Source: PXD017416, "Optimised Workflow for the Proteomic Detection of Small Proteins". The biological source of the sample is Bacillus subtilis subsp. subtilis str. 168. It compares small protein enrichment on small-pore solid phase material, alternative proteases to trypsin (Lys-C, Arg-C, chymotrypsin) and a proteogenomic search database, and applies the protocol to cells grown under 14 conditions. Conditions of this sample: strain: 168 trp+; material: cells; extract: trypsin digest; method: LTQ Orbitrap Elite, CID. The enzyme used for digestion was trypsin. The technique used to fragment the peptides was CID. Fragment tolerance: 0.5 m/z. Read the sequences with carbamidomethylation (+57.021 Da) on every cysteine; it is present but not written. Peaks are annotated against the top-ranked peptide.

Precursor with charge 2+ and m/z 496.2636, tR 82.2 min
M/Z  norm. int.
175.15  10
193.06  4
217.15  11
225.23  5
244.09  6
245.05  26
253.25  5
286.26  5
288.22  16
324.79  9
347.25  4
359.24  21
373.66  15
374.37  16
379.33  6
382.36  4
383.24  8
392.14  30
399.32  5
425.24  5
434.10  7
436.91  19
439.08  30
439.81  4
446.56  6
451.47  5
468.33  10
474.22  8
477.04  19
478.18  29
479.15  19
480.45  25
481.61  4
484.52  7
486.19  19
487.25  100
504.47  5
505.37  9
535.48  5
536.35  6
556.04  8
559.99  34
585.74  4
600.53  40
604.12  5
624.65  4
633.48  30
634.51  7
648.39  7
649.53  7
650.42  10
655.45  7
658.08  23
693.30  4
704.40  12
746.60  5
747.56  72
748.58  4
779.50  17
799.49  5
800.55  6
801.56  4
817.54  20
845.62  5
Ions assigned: 175.15 y1 +R; 288.22 y2 +I; 359.24 y3 +A; 600.53 y5 +LQ; 747.56 y6 +F; 439.08 y7++ +E; 245.05 b2 +DE; 392.14 b3 +F; 505.37 b4 +L; 633.48 b5 +Q; 704.40 b6 +A; 817.54 b7 +I; 799.49 b7-H2O; 800.55 b7-NH3; 217.15 a2; 374.37 y6++ or b3-H2O; 634.51 b5 iso1; 748.58 y6 iso1; 801.56 b7-NH3 iso1
Top candidate: DEFLQAIR - 99%
PTMs: none
Chemical formula: C44H70N12O14
Calculated mass: 990.5134 Da
Intensity explained: 42%
Bond coverage: 7 of 7
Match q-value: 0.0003
Protein's organism: Bacillus subtilis